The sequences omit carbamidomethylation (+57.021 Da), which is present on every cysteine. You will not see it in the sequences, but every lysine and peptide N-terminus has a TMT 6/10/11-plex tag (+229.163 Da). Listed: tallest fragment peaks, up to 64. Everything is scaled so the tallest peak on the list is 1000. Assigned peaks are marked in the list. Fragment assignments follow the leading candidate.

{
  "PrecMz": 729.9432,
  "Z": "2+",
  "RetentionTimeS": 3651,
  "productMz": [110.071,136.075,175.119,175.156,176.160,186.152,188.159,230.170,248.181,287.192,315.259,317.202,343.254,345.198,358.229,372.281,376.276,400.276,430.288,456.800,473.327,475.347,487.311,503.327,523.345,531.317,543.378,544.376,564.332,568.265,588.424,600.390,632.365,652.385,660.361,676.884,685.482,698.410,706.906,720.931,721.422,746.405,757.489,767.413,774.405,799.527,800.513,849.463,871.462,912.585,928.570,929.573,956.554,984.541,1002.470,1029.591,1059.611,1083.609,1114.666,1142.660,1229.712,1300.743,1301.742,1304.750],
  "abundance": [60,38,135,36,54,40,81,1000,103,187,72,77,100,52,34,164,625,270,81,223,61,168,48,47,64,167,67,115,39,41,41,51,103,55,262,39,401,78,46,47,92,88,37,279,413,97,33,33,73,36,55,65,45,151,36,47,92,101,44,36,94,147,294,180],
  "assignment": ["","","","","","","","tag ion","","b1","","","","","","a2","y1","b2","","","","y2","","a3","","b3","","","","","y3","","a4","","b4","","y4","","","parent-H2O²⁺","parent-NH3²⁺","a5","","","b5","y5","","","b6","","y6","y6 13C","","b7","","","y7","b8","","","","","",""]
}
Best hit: GIMENPIVK
Match probability: 99%
Mods: only the fixed ones; Theoretical neutral mass: 1457.8682 Da; Precursor mass error: +2.5 ppm; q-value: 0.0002; Neutral mass: 1457.872 Da; Order taken from the database: none

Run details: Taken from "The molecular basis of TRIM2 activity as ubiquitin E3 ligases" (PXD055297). The study covers Homo sapiens and Mus musculus. Sample details: method: TMT isobaric labelling, high pH reversed-phase fractionation, nanoLC-MS/MS DDA; fraction: fraction 3. The peptides come from proteins digested with trypsin. The peptide ions were fragmented by HCD.